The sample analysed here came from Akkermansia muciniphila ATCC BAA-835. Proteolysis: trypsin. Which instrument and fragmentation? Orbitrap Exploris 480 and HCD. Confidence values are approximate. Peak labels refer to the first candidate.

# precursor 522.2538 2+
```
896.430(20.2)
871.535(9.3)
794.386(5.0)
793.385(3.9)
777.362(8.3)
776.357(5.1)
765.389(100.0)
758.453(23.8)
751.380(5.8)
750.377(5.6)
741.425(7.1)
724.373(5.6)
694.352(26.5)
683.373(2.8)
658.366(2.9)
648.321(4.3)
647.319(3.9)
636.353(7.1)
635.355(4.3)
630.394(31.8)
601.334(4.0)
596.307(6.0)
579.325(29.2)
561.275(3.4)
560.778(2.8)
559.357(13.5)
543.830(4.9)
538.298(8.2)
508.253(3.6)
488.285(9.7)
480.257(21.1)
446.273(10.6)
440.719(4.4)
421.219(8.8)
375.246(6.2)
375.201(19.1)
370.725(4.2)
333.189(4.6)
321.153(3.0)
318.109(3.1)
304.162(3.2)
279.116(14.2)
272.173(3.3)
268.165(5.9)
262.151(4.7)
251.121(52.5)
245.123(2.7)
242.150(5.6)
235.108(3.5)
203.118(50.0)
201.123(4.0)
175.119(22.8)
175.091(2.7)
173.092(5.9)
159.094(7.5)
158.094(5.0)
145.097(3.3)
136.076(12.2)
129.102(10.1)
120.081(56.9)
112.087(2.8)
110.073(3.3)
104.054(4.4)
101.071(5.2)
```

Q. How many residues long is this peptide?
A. 9 residues.

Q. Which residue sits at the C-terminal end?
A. R (arginine).

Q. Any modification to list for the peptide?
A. No, none.

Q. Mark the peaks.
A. 175.119 -> y1; 262.151 -> y2; 333.189 -> y3; 480.257 -> y4; 579.325 -> y5; 694.352 -> y6; 765.389 -> y7; 896.430 -> y8; 279.116 -> b2; 158.094 -> y1-17; 245.123 -> y2-17; 251.121 -> a2; 104.054 -> immonium M; 112.087 -> immonium R-17; 120.081 -> immonium F

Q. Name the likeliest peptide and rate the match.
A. FMADVFASR
Reliability: very strong
Alternatives: -
Apparently also in the isolation window: RYTPEEKQSVLDFIAER (4+, m/z 521.02): 304.162 -> y2; 375.201 -> y3; 421.219 -> b3; 488.285 -> y4; 635.355 -> y5; 647.319 -> b5; 750.377 -> y6; 776.357 -> b6